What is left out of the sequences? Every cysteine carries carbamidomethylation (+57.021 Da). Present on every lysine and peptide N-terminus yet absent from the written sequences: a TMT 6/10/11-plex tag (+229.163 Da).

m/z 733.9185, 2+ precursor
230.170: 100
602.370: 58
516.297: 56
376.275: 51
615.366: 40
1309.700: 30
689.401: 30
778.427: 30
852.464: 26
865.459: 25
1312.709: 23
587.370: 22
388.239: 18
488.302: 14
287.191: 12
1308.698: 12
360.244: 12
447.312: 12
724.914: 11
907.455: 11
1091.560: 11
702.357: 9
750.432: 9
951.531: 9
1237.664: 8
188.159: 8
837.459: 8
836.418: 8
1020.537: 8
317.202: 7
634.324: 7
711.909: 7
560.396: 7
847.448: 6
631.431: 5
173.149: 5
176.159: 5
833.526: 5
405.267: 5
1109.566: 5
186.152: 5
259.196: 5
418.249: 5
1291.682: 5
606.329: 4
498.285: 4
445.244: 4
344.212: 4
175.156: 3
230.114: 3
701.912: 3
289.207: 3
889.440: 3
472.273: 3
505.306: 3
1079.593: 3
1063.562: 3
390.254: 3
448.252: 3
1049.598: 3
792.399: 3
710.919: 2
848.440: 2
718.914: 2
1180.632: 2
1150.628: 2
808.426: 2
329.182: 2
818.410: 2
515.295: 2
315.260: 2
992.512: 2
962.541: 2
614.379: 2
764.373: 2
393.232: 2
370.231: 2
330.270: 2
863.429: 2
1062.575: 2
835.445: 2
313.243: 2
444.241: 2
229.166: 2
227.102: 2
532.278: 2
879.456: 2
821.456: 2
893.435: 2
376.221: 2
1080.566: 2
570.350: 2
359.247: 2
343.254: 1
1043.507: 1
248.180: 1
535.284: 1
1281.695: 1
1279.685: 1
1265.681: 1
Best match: GTQVYSPEK, high, 99%
Calculated mass: 1465.8182 Da; Precursor error: +2.9 ppm; Matched intensity: 65%; Bond coverage: 7 of 8; Order not shown by the fragments: P7-E8
Assigned peaks: 227.102 [PE internal] | 230.114 [TQ internal] | 230.170 [tag ion] | 259.196 [a1] | 287.191 [b1] | 329.182 [TQV internal] | 359.247 [y1-NH3] | 360.244 [a2] | 370.231 [b2-H2O] | 376.275 [y1] | 388.239 [b2] | 488.302 [a3] | 498.285 [b3-H2O] | 516.297 [b3] | 587.370 [a4] | 602.370 [y3] | 615.366 [b4] | 689.401 [y4] | 724.914 [p-H2O²⁺] | 750.432 [a5] | 778.427 [b5] | 835.445 [y5-NH3] | 847.448 [b6-H2O] | 848.440 [b6-NH3] | 852.464 [y5] | 865.459 [b6] | 951.531 [y6] | 1062.575 [y7-NH3] | 1063.562 [a8] | 1079.593 [y7] | 1091.560 [b8] | 1180.632 [y8]

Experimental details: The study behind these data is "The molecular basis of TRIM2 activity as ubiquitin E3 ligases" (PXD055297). The study covers Homo sapiens and Mus musculus. Experimental condition: method: TMT isobaric labelling, high pH reversed-phase fractionation, nanoLC-MS/MS DDA; fraction: fraction 10. The protein sample was treated with trypsin for digestion. The data were collected using HCD fragmentation.